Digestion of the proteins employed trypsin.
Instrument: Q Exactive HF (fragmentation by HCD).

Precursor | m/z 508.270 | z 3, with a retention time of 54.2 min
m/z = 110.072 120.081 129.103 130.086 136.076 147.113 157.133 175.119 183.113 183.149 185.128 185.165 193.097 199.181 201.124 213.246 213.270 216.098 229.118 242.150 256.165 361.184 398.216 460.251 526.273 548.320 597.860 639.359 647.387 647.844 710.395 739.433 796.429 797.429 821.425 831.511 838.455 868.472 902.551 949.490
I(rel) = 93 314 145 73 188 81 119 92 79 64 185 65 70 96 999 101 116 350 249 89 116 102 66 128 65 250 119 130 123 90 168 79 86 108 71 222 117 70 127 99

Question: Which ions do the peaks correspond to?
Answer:
147.113  y1
398.216  y3
526.273  y4
639.359  y5
710.395  y6
838.455  y7
647.844  y11 2+
229.118  b2
129.103  y1-H2O
130.086  y1-NH3
821.425  y7-NH3
949.490  y8-NH3
201.124  a2
110.072  immonium H

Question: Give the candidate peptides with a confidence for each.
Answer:
* DLSQIQQAIQNHK, probability 99%

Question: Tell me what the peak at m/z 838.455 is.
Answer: The signal at m/z 838.455 is annotated y7: the last 7 residues (QAIQNHK), charge 1+.